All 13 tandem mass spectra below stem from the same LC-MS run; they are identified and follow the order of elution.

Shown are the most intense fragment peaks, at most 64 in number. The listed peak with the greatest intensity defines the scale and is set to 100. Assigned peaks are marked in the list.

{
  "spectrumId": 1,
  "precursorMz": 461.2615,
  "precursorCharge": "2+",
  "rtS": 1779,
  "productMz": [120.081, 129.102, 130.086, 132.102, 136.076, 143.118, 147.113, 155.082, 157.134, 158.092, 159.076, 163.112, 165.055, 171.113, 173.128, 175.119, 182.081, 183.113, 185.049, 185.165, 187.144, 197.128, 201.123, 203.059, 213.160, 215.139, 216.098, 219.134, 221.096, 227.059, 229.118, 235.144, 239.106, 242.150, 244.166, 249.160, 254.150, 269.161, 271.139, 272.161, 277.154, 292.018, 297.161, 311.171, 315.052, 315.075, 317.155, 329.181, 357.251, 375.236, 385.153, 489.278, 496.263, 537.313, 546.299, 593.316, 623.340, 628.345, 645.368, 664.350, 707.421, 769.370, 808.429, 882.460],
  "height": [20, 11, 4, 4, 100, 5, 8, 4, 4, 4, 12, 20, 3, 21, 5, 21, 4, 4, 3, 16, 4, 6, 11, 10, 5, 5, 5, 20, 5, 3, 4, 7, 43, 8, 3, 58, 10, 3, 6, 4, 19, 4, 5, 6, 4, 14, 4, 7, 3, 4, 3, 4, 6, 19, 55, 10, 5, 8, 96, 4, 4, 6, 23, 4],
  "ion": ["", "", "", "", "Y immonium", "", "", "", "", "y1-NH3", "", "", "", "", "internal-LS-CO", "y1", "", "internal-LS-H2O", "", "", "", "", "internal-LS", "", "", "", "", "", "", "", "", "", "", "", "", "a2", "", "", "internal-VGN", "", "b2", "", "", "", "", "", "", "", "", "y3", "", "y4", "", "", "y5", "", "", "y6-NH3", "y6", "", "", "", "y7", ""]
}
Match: LYVGNLSR
Conf.: 0.99
Chemical formula: C41H68N12O12
Calculated mass: 920.5080 Da
Peptide ends: one end was not made by the enzyme
Stretches of unproven order: L6-S7

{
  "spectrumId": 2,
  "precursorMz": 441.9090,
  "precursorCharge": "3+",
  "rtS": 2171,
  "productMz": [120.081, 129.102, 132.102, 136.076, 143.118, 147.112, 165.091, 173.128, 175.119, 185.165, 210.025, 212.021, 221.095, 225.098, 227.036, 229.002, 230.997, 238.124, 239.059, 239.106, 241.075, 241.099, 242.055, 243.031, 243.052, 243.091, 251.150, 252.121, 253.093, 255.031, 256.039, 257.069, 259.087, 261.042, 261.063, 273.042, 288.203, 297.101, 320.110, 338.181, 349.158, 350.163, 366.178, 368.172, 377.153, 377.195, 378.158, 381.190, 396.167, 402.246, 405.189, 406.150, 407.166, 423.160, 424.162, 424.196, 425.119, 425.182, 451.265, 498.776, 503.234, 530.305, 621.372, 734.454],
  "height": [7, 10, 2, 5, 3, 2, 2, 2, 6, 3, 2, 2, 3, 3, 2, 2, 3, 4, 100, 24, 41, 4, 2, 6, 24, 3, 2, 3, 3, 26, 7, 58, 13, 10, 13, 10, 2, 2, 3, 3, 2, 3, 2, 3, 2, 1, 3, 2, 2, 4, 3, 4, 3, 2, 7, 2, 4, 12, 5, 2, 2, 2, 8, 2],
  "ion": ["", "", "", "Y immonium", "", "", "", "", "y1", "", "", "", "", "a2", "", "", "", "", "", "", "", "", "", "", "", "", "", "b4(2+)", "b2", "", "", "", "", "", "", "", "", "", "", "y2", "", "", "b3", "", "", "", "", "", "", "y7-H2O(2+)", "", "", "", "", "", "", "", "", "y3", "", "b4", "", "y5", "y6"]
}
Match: DHLHSLGIIYR
Conf.: 0.90
Chemical formula: C60H94N18O16
Calculated mass: 1322.7095 Da
Peptide ends: one end was not made by the enzyme
Stretches of unproven order: D1-H2, G7-I8

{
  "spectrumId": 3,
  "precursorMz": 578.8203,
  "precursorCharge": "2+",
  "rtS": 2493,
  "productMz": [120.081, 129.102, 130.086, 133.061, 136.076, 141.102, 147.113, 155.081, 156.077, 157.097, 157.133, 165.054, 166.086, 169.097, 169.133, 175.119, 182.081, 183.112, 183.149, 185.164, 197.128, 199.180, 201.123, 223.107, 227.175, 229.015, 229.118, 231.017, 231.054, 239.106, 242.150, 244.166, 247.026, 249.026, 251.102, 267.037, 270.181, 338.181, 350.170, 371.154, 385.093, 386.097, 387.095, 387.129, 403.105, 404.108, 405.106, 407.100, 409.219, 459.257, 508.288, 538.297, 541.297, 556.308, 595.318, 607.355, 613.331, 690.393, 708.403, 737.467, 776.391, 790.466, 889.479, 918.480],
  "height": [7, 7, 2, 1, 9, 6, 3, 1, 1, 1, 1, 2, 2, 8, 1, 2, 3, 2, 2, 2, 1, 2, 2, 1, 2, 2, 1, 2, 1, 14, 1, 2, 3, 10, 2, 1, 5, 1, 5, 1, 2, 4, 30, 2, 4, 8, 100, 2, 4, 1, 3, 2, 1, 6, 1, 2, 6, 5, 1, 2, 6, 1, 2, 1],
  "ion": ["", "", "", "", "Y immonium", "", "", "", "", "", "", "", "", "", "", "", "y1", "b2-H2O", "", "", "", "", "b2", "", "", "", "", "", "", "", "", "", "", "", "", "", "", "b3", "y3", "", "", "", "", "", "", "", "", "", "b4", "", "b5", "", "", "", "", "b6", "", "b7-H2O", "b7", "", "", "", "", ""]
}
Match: VTHAVVTVPAY
Conf.: 0.90
Chemical formula: C54H85N13O15
Calculated mass: 1155.6288 Da
Protein match: Endoplasmic reticulum chaperone BiP (HSPA5, P11021)
Peptide ends: one end was not made by the enzyme
Stretches of unproven order: V1-T2, P9-A10

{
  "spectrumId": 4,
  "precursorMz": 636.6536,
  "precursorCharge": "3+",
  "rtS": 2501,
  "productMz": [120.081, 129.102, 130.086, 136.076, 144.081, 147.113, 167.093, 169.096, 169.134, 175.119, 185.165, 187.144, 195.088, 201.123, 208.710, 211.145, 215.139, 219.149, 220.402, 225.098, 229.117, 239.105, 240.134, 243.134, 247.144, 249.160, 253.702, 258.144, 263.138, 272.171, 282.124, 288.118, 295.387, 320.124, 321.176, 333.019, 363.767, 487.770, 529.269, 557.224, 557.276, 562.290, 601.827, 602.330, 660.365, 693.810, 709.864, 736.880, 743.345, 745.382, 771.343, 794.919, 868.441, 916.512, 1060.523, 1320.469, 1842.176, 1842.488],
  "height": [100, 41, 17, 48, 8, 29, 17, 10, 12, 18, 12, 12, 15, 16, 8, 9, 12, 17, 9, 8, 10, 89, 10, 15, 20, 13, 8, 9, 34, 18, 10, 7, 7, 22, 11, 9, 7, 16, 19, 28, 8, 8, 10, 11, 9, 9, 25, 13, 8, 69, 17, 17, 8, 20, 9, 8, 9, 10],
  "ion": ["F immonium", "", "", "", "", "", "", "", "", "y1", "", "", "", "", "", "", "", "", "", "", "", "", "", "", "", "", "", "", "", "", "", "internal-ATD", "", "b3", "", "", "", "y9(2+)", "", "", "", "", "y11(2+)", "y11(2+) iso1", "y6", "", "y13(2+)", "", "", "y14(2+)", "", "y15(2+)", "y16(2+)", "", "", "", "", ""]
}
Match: GDFVATDLDTGRPSTTVR
Conf.: 0.90
Chemical formula: C80H130N24O30
Calculated mass: 1906.9385 Da
Protein match: Desmoglein-1 (DSG1, Q02413)
Peptide ends: one end was not made by the enzyme
Stretches of unproven order: G1-D2, T6-D7, L8-D9, T10-R12, P13-V17

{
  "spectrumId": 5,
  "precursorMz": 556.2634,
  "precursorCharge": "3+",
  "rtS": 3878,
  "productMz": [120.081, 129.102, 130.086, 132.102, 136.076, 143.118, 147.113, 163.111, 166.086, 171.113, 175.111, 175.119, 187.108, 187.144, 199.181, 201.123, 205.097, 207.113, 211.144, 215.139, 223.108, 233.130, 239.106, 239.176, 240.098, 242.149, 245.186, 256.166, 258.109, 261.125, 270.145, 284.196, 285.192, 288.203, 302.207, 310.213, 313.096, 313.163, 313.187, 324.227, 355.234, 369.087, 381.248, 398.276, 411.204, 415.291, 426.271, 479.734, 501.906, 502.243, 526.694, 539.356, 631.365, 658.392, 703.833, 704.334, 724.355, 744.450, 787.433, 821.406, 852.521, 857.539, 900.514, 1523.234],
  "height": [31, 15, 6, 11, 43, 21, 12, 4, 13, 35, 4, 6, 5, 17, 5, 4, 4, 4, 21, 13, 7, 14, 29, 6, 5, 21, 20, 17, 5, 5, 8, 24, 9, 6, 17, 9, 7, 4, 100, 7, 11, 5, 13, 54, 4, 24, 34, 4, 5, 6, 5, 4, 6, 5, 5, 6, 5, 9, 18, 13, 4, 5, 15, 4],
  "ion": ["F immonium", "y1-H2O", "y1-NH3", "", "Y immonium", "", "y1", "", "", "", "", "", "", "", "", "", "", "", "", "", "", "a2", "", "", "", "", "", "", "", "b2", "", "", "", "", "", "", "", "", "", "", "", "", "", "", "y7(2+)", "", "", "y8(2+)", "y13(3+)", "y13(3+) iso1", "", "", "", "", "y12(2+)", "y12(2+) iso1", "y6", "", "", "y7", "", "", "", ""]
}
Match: YPYDGIHPDDLSFK
Conf.: 0.90
Chemical formula: C78H107N17O24
Calculated mass: 1665.7675 Da
Protein match: Tyrosine-protein kinase Lyn (LYN, P07948)
Peptide ends: one end was not made by the enzyme
Stretches of unproven order: Y3-I6, D9-F13

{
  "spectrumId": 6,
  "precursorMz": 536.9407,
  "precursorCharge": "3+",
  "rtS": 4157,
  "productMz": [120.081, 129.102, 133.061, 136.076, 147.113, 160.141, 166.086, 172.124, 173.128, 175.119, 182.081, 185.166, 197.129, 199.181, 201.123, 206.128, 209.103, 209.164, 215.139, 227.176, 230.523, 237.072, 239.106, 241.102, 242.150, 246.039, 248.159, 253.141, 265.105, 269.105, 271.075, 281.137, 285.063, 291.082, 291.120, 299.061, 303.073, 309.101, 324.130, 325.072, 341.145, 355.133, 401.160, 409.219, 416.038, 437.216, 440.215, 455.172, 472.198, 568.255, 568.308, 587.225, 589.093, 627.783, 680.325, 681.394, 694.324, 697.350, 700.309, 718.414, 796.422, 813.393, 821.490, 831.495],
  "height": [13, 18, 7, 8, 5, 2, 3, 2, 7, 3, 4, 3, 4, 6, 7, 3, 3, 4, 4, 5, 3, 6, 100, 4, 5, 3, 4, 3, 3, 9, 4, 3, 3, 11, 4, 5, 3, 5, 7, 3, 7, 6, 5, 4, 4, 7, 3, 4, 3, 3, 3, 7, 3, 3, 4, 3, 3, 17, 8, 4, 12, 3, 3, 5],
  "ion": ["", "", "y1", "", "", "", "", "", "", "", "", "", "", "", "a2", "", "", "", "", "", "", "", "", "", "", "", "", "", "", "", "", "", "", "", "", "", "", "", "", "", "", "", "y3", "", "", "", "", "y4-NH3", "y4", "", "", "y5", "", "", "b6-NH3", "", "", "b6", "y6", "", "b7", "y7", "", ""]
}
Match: DLKPENVLLDAHMN
Conf.: 0.99
Chemical formula: C69H113N19O23S
Calculated mass: 1607.7977 Da
Peptide ends: one end was not made by the enzyme
Stretches of unproven order: D1-N6, H12-M13

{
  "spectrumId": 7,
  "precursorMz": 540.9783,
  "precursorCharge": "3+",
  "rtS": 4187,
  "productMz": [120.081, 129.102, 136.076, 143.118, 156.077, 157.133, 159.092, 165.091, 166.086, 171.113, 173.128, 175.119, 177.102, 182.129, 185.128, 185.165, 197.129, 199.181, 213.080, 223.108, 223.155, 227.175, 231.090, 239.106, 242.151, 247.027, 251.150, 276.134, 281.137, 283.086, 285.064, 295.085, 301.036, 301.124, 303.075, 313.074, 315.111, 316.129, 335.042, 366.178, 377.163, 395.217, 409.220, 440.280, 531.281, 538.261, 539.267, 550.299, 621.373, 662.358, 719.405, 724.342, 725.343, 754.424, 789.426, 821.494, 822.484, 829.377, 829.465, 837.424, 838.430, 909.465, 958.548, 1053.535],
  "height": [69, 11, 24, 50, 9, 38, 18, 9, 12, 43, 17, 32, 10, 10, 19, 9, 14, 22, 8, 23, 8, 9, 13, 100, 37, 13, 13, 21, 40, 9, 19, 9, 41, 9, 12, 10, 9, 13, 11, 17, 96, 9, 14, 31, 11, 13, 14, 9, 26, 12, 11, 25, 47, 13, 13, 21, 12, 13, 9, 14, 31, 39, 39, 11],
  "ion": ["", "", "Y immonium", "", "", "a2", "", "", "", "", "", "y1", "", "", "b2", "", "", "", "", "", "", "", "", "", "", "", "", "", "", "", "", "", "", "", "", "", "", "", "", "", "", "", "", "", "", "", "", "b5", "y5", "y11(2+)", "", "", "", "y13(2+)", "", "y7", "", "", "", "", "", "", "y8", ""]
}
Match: LALDHLHSLGIIYR
Conf.: 0.99
Chemical formula: C75H121N21O19
Calculated mass: 1619.9148 Da
Peptide ends: one end was not made by the enzyme
Stretches of unproven order: D4-H5, S8-L9, G10-Y13

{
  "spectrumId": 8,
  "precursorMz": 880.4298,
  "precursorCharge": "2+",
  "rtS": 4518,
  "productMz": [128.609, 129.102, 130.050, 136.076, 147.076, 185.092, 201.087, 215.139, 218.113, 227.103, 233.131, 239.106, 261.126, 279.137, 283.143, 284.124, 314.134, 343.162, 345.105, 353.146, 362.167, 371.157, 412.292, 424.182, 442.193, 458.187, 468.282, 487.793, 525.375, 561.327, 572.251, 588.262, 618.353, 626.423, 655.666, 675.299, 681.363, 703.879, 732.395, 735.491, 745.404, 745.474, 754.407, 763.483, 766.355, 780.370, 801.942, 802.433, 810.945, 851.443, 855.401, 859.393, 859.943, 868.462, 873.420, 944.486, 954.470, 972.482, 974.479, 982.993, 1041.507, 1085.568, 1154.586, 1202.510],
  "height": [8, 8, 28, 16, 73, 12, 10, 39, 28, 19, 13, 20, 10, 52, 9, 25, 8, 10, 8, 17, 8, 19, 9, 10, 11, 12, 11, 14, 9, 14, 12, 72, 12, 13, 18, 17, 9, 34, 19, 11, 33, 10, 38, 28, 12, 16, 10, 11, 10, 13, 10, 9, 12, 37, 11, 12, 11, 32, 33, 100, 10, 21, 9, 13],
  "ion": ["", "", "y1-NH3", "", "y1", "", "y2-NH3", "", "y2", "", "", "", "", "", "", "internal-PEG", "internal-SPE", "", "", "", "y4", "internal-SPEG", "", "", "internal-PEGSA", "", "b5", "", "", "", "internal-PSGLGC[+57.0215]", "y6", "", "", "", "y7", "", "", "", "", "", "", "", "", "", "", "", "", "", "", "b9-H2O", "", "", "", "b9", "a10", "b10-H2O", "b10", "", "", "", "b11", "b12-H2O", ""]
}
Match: LPSGLGC[+57.0215]STVLSPEGSAQ
Conf.: 0.90
Chemical formula: C73H122N20O28S
Calculated mass: 1758.8458 Da
Protein match: Bifunctional phosphoribosylaminoimidazole carboxylase/phosphoribosylaminoimidazole succinocarboxamide synthetase (PAICS, P22234)
Peptide ends: one end was not made by the enzyme
Stretches of unproven order: L1-L5, G6-T9, P13-E14, G15-S16

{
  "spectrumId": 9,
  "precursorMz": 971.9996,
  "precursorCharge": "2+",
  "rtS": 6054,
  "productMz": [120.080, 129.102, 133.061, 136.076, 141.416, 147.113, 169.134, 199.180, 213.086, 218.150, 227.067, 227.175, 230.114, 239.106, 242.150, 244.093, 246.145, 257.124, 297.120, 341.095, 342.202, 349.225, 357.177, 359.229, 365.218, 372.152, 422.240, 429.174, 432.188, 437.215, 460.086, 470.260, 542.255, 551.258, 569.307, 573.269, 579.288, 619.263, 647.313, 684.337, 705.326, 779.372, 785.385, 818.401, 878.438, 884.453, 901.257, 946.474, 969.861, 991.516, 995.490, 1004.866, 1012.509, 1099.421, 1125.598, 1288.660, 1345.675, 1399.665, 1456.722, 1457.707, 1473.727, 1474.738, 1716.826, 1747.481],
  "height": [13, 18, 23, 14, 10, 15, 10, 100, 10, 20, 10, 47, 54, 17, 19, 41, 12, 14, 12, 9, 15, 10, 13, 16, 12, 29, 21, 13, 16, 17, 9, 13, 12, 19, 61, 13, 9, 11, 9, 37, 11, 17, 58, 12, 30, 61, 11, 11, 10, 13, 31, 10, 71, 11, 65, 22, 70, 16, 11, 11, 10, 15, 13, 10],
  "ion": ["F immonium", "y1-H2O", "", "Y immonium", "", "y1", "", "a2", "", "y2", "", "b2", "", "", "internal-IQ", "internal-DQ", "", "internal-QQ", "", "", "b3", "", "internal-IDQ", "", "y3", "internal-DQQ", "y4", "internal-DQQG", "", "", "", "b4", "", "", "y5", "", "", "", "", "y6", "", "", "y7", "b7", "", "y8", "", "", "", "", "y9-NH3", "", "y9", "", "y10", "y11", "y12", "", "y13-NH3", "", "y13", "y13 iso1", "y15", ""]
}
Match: LIDQQGYIQVTDFGFAK
Conf.: 0.85
Alternatives: LIDQQGYLQVTDFGFAK (0.15)
Chemical formula: C90H135N21O27
Calculated mass: 1941.9836 Da
Peptide ends: one end was not made by the enzyme
Stretches of unproven order: none

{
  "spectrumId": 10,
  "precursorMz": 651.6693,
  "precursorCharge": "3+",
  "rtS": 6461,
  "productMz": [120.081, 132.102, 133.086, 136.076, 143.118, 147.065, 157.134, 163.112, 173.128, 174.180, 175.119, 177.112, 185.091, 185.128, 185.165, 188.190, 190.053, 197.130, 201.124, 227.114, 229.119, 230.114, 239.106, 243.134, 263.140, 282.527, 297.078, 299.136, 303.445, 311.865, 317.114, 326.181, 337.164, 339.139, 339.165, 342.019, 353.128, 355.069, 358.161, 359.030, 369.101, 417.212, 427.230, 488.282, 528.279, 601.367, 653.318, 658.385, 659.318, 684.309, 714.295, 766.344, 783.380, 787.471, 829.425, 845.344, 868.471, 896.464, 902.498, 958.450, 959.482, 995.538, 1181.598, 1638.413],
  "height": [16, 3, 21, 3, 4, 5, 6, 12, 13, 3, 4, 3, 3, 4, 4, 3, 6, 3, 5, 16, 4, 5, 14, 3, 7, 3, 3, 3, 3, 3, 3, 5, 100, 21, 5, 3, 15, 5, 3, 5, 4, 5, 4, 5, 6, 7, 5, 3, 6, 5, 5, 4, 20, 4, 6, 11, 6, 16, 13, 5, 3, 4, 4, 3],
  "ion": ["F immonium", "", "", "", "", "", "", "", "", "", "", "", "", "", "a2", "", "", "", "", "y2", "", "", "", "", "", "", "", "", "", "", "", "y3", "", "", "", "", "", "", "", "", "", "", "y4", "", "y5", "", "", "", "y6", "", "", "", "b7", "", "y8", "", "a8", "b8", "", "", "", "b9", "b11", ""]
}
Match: VIHDNFGIVEGLMTTVHA
Conf.: 0.99
Chemical formula: C87H137N23O26S
Calculated mass: 1951.9826 Da
Protein match: Glyceraldehyde-3-phosphate dehydrogenase (GAPDH, P04406)
Peptide ends: one end was not made by the enzyme
Stretches of unproven order: V1-G7, H17-A18

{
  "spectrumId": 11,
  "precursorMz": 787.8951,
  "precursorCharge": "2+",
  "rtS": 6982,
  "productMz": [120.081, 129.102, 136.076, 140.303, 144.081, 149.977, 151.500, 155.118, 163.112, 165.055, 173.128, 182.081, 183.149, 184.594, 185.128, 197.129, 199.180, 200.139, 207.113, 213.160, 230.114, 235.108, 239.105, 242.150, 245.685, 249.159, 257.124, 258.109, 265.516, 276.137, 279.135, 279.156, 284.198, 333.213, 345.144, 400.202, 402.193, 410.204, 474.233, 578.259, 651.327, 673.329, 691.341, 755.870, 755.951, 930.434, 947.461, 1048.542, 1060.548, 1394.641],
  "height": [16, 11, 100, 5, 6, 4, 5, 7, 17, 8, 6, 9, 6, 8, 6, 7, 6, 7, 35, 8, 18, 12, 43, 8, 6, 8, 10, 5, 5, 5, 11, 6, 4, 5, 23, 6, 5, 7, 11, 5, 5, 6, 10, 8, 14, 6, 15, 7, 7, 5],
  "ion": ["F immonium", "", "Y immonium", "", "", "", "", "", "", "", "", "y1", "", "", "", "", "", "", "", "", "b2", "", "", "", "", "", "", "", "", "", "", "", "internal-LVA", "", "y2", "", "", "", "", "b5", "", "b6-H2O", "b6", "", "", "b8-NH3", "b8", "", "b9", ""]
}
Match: TQFNSLQQLVAYY
Conf.: 0.99
Chemical formula: C73H107N17O22
Calculated mass: 1573.7777 Da
Protein match: Proto-oncogene tyrosine-protein kinase Src (SRC, P12931)
Peptide ends: one end was not made by the enzyme
Stretches of unproven order: T1-Q2, F3-S5, V10-A11

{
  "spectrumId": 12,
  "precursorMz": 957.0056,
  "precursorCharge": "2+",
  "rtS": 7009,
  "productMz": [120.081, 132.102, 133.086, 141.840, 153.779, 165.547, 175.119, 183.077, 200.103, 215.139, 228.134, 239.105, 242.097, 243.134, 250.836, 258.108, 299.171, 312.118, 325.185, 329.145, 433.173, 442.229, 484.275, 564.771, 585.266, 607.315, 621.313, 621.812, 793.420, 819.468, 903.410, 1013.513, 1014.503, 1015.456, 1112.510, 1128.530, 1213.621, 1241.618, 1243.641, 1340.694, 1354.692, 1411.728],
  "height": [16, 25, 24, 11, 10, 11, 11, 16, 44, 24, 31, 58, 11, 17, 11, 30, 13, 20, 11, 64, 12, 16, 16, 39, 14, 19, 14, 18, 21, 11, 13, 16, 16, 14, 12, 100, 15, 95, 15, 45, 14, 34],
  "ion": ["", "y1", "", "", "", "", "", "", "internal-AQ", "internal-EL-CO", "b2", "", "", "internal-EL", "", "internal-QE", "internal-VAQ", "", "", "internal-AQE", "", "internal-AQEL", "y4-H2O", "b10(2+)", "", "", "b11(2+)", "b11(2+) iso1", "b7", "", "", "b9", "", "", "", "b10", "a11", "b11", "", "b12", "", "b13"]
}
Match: INLLSHDYGDIVAQELL
Conf.: 0.99
Chemical formula: C86H137N21O28
Calculated mass: 1911.9942 Da
Protein match: Mesoderm-specific transcript homolog protein (MEST, Q5EB52)
Peptide ends: one end was not made by the enzyme
Stretches of unproven order: I1-N2, L3-D7, Y8-G9, Q14-L16

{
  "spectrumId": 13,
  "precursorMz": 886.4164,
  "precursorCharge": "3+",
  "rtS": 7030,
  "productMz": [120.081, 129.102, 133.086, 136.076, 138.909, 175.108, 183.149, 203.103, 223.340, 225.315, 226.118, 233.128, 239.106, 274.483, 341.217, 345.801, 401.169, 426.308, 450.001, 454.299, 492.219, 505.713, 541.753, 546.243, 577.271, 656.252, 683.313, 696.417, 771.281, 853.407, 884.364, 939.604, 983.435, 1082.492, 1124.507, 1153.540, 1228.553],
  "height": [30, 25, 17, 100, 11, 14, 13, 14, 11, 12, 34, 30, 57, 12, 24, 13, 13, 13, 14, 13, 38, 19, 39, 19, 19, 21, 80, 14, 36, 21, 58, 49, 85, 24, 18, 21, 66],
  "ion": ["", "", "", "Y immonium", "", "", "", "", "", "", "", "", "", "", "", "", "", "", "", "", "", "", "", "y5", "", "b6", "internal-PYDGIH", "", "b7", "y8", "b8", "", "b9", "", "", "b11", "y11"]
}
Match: DPEEQGDIVVALYPYDGIHPDDLS
Conf.: 0.90
Chemical formula: C118H173N27O43
Calculated mass: 2656.2181 Da
Protein match: Tyrosine-protein kinase Lyn (LYN, P07948)
Peptide ends: one end was not made by the enzyme
Stretches of unproven order: D1-G6, V10-A11, L12-Y13, P14-D16, G17-H19, P20-S24

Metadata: The sample is from Homo sapiens. Experimental condition: strain: SMS-CTR; material: rhabdomyosarcoma cell line; genotype: HRAS Q61K mutant; extract: multiplexed kinase inhibitor bead enrichment. Enzyme used for proteolysis: trypsin. Mass spectrometer Q Exactive HF, fragmentation HCD.